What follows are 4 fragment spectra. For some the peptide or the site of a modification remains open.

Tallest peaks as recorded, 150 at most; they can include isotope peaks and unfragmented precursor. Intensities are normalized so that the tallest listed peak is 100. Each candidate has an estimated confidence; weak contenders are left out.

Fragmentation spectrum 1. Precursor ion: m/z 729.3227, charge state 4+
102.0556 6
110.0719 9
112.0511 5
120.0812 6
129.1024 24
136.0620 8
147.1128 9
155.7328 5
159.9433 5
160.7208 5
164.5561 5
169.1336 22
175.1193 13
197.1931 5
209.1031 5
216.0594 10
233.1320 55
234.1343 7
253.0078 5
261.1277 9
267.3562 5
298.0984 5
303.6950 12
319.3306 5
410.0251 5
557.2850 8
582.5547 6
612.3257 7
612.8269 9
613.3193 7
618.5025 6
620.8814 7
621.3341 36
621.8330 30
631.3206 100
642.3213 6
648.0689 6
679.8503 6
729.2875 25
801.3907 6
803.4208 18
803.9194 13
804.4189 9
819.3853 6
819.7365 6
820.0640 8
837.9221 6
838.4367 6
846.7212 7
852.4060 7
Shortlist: unknown
Observed mass: 2913.262 Da

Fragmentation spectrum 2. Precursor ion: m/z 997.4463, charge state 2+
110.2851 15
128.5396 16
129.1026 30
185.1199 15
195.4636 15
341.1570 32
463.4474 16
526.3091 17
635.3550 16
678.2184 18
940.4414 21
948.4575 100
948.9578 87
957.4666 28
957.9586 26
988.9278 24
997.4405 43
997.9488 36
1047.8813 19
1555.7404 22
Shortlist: no reliable match
Observed mass: 1992.878 Da

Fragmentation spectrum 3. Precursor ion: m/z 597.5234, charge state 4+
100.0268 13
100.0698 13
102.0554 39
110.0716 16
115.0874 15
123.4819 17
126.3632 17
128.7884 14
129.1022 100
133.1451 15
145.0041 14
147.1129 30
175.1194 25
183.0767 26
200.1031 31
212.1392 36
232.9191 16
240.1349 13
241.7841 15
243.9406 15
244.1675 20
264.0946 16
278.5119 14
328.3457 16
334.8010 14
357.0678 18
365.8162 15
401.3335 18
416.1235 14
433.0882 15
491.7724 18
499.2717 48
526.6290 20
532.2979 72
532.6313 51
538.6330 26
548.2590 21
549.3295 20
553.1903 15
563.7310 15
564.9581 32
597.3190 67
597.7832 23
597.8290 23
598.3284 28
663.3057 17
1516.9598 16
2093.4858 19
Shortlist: unknown
Observed mass: 2386.064 Da

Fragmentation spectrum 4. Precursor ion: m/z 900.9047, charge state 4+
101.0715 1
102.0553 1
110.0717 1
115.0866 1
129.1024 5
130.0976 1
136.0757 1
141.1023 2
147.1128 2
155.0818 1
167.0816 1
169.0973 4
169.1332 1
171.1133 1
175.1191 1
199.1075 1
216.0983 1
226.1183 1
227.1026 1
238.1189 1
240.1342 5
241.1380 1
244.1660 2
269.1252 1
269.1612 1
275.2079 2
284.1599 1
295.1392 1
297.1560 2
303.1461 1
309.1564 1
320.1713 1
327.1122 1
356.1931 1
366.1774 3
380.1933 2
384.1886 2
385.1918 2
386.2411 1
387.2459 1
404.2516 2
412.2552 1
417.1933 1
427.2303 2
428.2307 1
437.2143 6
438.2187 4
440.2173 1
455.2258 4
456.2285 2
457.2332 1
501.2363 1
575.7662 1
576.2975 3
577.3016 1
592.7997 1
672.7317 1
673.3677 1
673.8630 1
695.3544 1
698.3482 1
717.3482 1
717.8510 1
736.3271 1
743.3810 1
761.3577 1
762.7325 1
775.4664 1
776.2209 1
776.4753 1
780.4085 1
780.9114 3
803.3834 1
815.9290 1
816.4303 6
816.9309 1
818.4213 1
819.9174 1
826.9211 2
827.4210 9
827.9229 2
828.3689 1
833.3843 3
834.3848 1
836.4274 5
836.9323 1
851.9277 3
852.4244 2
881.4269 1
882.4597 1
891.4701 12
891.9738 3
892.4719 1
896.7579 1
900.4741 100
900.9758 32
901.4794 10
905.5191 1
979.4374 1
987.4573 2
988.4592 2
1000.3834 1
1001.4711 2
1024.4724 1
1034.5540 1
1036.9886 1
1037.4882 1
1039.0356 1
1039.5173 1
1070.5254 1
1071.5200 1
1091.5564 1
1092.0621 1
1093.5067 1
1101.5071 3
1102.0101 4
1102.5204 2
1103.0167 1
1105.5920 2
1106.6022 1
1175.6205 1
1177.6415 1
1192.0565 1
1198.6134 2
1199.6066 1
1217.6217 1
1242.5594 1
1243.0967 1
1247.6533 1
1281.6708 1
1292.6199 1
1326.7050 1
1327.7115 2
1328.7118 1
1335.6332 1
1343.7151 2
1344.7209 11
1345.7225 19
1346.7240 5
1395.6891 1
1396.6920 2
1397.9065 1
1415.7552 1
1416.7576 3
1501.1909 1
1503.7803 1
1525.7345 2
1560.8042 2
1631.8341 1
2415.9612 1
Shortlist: unidentified
Observed mass: 3599.590 Da

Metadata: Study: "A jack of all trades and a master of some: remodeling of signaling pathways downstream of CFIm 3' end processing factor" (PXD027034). The biological source of the sample is Homo sapiens. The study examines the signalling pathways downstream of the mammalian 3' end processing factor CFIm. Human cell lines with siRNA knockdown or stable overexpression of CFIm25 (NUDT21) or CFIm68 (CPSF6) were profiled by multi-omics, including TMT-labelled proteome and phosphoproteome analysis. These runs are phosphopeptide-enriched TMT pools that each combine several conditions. Instrument of acquisition: Q Exactive HF.